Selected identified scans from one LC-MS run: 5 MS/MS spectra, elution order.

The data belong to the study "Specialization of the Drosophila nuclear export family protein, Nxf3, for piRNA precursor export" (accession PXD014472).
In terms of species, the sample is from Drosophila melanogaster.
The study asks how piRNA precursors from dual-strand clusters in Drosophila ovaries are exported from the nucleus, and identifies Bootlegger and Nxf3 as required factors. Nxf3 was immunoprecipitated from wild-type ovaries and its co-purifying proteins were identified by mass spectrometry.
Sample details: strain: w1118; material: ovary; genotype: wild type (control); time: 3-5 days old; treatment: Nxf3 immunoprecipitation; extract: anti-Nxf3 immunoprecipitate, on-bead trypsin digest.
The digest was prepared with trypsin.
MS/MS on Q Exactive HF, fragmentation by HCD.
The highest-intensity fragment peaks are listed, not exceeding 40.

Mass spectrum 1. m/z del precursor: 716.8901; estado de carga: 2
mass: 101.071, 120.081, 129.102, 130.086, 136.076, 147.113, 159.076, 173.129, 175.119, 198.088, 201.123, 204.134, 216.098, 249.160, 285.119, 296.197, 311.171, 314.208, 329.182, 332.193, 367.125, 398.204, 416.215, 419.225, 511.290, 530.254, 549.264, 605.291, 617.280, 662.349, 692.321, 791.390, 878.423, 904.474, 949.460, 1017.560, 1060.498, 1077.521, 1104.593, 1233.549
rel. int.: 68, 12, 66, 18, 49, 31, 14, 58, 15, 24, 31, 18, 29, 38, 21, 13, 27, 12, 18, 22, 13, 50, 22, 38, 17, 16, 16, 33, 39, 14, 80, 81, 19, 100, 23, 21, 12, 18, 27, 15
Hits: {"LSQSIIVSGESGAGK": "firm"}
Theoretical neutral mass: 1431.7569 Da; Protein match: Myosin heavy chain 95F (jar, Q01989); Neutral mass: 1431.766 Da; Stretches of unproven order: L1-S2, G9-E10, G12-A13
Fragment assignments: immonium Q (101.071), y1-18 (129.102), y1-17 (130.086), y1 (147.113), a2 (173.129), SQ-18 internal (198.088), b2 (201.123), y2 (204.134), SQ internal (216.098), SII-18 internal (296.197), b3-18 (311.171), SII internal (314.208), b3 (329.182), y4 (332.193), b4-18 (398.204), b4 (416.215), y5 (419.225), b5-18 (511.290), y6-18 (530.254), y7 (605.291), y8 (692.321), y9 (791.390), y10 (904.474), y11 (1017.560), y12 (1104.593)

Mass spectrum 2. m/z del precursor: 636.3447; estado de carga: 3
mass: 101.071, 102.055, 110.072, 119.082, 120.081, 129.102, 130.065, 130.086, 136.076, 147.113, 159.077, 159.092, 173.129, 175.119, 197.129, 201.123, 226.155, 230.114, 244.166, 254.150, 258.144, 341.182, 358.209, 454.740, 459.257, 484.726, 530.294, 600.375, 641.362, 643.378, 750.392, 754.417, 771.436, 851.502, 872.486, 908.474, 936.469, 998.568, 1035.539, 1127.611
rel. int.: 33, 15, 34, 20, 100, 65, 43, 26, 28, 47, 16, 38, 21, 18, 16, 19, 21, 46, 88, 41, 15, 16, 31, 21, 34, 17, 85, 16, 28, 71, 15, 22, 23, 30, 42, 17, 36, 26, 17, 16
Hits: {"GTLIGHNGWVTQIATNPK": "firm"}
Theoretical neutral mass: 1906.0061 Da; Protein match: Small ribosomal subunit protein RACK1 (Rack1, O18640); Neutral mass: 1906.012 Da; Stretches of unproven order: G1-T2, L3-G8
Fragment assignments: immonium Q (101.071), immonium H (110.072), y1-18 (129.102), y1-17 (130.086), y1 (147.113), b2 (159.077), immonium W (159.092), VT-28 internal (173.129), VT internal (201.123), y2-18 (226.155), TQ internal (230.114), y2 (244.166), b3-18 (254.150), y3-17 (341.182), y3 (358.209), y4 (459.257), y5 (530.294), y6 (643.378), b8 (750.392), y7-17 (754.417), y7 (771.436), y8 (872.486), a9 (908.474), b9 (936.469), b10 (1035.539)

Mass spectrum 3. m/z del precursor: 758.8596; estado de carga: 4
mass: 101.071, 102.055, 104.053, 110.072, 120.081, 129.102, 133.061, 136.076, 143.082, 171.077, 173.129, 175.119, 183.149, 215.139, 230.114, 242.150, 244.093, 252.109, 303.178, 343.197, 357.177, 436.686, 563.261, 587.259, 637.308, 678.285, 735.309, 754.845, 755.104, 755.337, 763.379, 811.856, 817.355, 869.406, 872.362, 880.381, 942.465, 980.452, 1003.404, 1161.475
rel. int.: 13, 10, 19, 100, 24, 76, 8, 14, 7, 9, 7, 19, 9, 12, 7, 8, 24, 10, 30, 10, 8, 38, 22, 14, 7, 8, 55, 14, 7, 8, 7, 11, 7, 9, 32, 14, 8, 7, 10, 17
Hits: {"KVDQLTQEMSIHNFTVSAMHGDMEQR": "firm"}
Theoretical neutral mass: 3031.3950 Da; Neutral mass: 3031.409 Da; Stretches of unproven order: K1-D3, Q4-M9, S10-I11, N13-V16, S17-A18, M23-E24
Fragment assignments: immonium Q (101.071), immonium E (102.055), immonium M (104.053), immonium H (110.072), immonium F (120.081), y1 (175.119), LT internal (215.139), TQ internal (230.114), QL internal (242.150), DQ internal (244.093), HN internal (252.109), y2 (303.178), b3 (343.197), DQL internal (357.177), y7^2 (436.686), y4 (563.261), y15^3 (587.259), y5 (678.285), y6 (735.309), y14^2 (811.856), y7 (872.362), y15^2 (880.381), y17^2 (980.452), y8 (1003.404), y10 (1161.475)

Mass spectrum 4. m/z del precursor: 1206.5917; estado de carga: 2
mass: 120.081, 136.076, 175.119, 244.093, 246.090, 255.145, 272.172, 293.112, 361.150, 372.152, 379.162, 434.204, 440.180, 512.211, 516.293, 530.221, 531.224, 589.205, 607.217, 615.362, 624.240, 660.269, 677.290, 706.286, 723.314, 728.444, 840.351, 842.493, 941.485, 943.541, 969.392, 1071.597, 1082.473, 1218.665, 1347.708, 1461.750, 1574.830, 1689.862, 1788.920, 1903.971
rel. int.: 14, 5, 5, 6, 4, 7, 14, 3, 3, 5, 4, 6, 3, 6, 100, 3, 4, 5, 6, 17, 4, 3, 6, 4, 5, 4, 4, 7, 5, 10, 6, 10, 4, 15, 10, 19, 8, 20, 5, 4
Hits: {"FSGSMNVDLNEFQTNLVPFPR": "firm"}
Theoretical neutral mass: 2411.1580 Da; Protein match: Tubulin alpha-4 chain (alphaTub67C, P06606); Neutral mass: 2411.169 Da; Stretches of unproven order: F1-S4, M5-N6, P18-F19
Fragment assignments: immonium F (120.081), y1 (175.119), NE internal (244.093), MN internal (246.090), y2-17 (255.145), y2 (272.172), b4-18 (361.150), b4 (379.162), y4 (516.293), b6-17 (607.217), y5 (615.362), b6 (624.240), b7-17 (706.286), b7 (723.314), y6 (728.444), y7 (842.493), y8 (943.541), y9 (1071.597), y10 (1218.665), y11 (1347.708), y12 (1461.750), y13 (1574.830), y14 (1689.862), y15 (1788.920)

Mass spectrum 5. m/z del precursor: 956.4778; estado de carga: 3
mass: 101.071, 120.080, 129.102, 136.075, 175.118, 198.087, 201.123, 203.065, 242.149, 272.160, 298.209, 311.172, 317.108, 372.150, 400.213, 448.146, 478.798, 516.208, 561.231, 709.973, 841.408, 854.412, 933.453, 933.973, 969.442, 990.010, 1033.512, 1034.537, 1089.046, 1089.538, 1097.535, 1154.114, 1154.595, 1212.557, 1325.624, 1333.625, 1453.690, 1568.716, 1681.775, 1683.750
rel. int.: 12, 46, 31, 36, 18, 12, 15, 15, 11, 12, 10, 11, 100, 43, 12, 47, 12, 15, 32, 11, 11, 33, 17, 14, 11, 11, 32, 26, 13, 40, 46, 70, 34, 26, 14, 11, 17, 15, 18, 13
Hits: {"SDNMIIQSIALLDQLDKDVNTFSMR": "firm"}
Theoretical neutral mass: 2866.4205 Da; Protein match: Nucleolar protein 56 (Nop56, Q8IGT5); Neutral mass: 2866.412 Da; Stretches of unproven order: S1-D2, I6-Q7, I9-L11, V19-M24
Fragment assignments: immonium Q (101.071), immonium F (120.080), y1 (175.118), SI internal (201.123), b2 (203.065), IQ internal (242.149), SIA internal (272.160), IAL internal (298.209), b3 (317.108), QSIA internal (400.213), b4 (448.146), b5 (561.231), y14^2 (841.408), y7 (854.412), y8 (969.442), y17^2 (990.010), y18^2 (1033.512), y19-17^2 (1089.046), y9 (1097.535), y20^2 (1154.114), y10 (1212.557), y11 (1325.624), y12 (1453.690), y13 (1568.716)